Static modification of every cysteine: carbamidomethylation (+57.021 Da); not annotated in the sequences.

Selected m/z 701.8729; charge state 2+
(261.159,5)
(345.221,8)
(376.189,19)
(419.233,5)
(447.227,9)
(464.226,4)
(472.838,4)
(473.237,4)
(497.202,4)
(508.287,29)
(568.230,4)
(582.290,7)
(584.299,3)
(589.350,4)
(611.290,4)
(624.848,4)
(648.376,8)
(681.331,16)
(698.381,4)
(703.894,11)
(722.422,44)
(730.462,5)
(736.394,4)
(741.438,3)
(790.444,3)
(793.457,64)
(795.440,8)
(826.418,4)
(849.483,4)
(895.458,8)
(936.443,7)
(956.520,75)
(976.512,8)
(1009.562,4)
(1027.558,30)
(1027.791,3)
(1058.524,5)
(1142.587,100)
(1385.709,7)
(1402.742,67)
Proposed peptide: FLDAYAK[hydroxyisobutyryl]YGLR
ID confidence: 90%
Also possible: n/a
Modified residues: hydroxyisobutyrylation on K7
Precursor mass error: +1.4 ppm
Cleavages seen: 7 of 10
Protein: Lysosomal acid glucosylceramidase (Gba1, P17439)
Organism: Mus musculus
Measured neutral mass: 1401.731 Da
Stretches of unproven order: F1-L2, G9-R11
Marked peaks: y9 1142.587 | y7 956.520 | parent 1402.742 | y6 793.457 | y5 722.422 | y8 1027.558 | y4 508.287 | b3 376.189 | b6 681.331 | b4 447.227 | b7 895.458 | y3 345.221 | b2 261.159 | b8 1058.524 | a4 419.233

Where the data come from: The sample derives from Mus musculus. The sample: material: kidney. Proteolysis was carried out with trypsin. Mass spectrometer used: timsTOF Pro. The software merged each recognised isotope cluster into one peak at charge 1.